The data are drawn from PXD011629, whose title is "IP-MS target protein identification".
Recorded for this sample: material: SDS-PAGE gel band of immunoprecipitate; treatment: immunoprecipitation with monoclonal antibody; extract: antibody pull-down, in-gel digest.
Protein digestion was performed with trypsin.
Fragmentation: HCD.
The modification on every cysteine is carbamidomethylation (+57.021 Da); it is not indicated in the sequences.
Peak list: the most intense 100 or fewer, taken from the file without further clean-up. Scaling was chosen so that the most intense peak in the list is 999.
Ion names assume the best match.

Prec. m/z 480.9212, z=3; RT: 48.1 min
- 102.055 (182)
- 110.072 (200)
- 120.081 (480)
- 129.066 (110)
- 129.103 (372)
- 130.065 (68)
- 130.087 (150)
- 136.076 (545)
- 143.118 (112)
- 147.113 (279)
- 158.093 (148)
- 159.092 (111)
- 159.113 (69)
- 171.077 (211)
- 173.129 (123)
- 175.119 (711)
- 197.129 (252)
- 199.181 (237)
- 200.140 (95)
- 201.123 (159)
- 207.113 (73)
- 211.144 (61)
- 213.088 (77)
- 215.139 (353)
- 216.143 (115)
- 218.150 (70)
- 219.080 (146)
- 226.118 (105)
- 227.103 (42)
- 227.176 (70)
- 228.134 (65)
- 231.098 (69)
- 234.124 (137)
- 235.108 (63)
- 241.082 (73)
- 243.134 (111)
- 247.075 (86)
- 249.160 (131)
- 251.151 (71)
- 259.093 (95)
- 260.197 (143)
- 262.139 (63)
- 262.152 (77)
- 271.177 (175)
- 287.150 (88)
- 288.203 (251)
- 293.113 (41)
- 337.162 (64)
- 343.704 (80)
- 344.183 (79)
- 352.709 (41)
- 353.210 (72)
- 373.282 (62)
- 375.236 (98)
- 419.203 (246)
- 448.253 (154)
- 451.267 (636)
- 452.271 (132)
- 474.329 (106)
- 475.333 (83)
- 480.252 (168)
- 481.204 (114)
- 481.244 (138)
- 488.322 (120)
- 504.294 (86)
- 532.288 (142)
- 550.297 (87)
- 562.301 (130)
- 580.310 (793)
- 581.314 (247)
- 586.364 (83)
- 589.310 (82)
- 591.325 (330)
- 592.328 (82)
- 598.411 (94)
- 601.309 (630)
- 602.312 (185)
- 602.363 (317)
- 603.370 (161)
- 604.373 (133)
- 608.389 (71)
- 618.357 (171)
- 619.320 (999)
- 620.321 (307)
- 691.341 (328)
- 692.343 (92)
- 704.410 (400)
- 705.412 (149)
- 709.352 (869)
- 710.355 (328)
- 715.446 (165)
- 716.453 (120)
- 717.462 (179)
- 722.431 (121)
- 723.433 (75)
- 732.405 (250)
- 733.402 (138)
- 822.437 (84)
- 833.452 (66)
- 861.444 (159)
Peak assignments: y1+ +R 175.119, y2+ +I 288.203, y3+ +Y 451.267, y4+ +E 580.310, y5+ +E 709.352, y6+ +I 822.437, b3+ +FRD 419.203, b4+ +L 532.288, b5+ +S 619.320, b6+ +I 732.405, b7+ +E 861.444, y1-NH3+ 158.093, y2-NH3+ 271.177, y4-H2O+ 562.301, y5-H2O+ 691.341, b2-NH3+ 287.150, b5-H2O+ 601.309, a4+ 504.294, a5+ 591.325, a6+ 704.410, a7+ 833.452, int LS-CO 173.129, int LS 201.123, int IE-CO 215.139, int EE-CO 231.098, int EE-H2O 241.082, int IE 243.134, int EE 259.093, int EY 293.113, imm. E 102.055, imm. F 120.081, imm. Y 136.076, int IE-CO iso1 216.143, y3+ iso1 452.271, y4+ iso1 581.314, a5+ iso1 592.328, b5-H2O+ iso1 602.312, b5+ iso1 620.321, y5-H2O+ iso1 692.343, a6+ iso1 705.412, y5+ iso1 710.355
Peptide candidates:
1. FRDLSIEEYIR (confidence 99%)
PTMs: none
Elemental formula: C65H101N17O20
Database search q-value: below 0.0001
Source protein: Probable arginine--tRNA ligase, mitochondrial (RARS2, Q5T160)
Position in protein: 244-254
Organism: Homo sapiens
Order taken from the database: F1-D3